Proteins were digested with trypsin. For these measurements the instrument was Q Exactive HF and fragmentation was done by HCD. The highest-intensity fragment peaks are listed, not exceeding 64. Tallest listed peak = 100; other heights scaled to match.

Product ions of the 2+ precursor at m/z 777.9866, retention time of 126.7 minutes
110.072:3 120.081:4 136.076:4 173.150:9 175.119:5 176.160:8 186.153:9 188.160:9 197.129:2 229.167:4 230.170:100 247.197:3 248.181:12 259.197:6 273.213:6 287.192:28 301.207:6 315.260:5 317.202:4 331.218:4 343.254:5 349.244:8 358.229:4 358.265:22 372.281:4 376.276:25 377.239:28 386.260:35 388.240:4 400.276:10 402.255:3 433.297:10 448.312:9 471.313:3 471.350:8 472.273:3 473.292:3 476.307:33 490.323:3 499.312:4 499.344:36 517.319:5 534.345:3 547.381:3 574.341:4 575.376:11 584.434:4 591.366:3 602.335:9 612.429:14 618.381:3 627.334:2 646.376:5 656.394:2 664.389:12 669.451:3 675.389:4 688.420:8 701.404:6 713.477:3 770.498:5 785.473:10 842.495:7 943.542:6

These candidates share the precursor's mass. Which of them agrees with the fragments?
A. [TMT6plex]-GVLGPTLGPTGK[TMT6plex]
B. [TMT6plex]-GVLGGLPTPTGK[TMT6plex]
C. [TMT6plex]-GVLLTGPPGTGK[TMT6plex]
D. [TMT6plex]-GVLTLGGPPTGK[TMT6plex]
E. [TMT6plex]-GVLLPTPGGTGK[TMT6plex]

Answer: C

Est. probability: 99%
Identified fragments: intact tag (230.170), a1 (259.197), b1 (287.192), a2 (358.265), y1 (376.276), b2 (386.260), y2 (433.297), a3 (471.350), y8++ (472.273), b3 (499.344), y3-NH3 (517.319), y3 (534.345), y4-NH3 (574.341), a4 (584.434), y4 (591.366), b4 (612.429), y5 (688.420), b5 (713.477), b6 (770.498), y6 (785.473), y7 (842.495), y8 (943.542)